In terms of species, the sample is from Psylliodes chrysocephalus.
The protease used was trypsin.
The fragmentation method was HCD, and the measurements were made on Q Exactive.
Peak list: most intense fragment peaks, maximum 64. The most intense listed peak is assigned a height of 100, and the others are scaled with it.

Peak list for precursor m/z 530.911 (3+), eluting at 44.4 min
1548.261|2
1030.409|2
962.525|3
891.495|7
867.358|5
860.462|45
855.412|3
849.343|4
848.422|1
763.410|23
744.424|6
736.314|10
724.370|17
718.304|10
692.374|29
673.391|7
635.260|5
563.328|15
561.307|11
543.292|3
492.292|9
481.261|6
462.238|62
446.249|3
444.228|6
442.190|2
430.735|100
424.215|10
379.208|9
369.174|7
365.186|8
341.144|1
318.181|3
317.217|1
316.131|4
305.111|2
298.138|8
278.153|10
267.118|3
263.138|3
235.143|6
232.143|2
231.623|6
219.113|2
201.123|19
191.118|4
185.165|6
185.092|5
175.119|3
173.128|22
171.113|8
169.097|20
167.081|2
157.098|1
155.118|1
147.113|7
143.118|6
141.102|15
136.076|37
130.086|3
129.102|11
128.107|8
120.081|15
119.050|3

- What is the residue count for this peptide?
  Residues: 13.

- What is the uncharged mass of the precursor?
  1589.711 Da, the result of (m/z minus 1.00728) times 3.

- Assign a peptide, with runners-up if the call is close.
  * DDKFETMYVPSMK, probability 99%

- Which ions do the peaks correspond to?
  imm. F (120.081), y1-H2O (129.102), y1-NH3 (130.086), imm. Y (136.076), y1 (147.113), y4^2+ (231.623), y2 (278.153), int PSM (316.131), b3-H2O (341.144), y3 (365.186), y4-H2O (444.228), y4 (462.238), y5-H2O (543.292), y5 (561.307), b5 (635.260), b6-H2O (718.304), y6 (724.370), b6 (736.314), b7-H2O (849.343), y7 (855.412), b7 (867.358), b8 (1030.409)

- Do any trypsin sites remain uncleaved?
  The sequence shows 1: after K3.

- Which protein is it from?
  K Homology domain-containing protein (PSYICH_LOCUS2479, A0A9P0G957), residues 62 to 74.

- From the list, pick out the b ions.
  b5, b6, b7 and b8.